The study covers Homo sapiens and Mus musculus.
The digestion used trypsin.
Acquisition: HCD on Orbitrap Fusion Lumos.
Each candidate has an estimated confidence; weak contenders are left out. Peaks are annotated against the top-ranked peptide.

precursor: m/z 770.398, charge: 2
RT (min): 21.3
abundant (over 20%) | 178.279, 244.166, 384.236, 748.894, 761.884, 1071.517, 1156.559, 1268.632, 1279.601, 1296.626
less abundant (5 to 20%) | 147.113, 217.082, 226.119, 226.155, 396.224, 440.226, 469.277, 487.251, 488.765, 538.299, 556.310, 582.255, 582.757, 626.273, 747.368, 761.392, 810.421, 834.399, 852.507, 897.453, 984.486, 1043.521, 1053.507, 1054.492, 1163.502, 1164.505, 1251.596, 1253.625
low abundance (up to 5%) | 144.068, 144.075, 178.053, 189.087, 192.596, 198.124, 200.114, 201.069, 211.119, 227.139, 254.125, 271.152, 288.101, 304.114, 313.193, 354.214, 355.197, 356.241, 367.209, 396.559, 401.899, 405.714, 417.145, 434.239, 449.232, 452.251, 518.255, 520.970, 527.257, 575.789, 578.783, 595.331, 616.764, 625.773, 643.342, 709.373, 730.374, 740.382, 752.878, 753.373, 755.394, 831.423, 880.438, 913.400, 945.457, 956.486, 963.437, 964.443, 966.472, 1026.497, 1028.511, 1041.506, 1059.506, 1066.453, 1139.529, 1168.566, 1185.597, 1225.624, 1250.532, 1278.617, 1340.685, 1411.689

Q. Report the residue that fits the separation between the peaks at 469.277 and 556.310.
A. The observed gap, 87.033, agrees with the residue mass of serine (S), 87.032.

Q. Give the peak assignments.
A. 147.11 y1+, 189.09 internal-TS, 198.12 internal-PQ-CO, 200.11 b1+, 226.12 internal-PQ, 226.16 y2-H2O+, 227.14 y2-NH3+, 244.17 y2+, 254.13 b2-NH3+, 271.15 b2+, 354.21 y3-H2O+, 355.20 y3-NH3+, 356.24 a3+, 367.21 b3-NH3+, 384.24 b3+, 396.22 internal-ALPN, 405.71 b7++, 440.23 b8-H2O++, 449.23 b8++, 452.25 y4-NH3+, 469.28 y4+, 527.26 b10-H2O++, 538.30 y5-H2O+, 556.31 y5+, 575.79 b11-H2O++, 578.78 y11++, 595.33 b5+, 643.34 y6+, 709.37 b6+, 730.37 y7+, 761.39 parent-H2O++, 761.88 parent-NH3++, 810.42 b7+, 831.42 y8+, 897.45 b8+, 945.46 y9+, 956.49 a9+, 966.47 b9-H2O+, 984.49 b9+, 1043.52 a10+, 1053.51 b10-H2O+, 1054.49 b10-NH3+, 1059.51 y10+, 1071.52 b10+, 1139.53 y11-NH3+, 1156.56 y11+, 1168.57 b11+, 1268.63 a12+, 1278.62 b12-H2O+, 1279.60 b12-NH3+, 1296.63 b12+, 1340.69 y13+

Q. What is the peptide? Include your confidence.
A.
1. (carb)-RALPNNTSSSPQPK 85%

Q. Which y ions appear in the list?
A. y1, y2, y4, y5, y6, y7, y8, y9, y10, y11 and y13.

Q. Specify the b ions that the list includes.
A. b1, b2, b3, b5, b6, b7, b8, b9, b10, b11 and b12.

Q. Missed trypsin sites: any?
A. Yes, 1: after R1.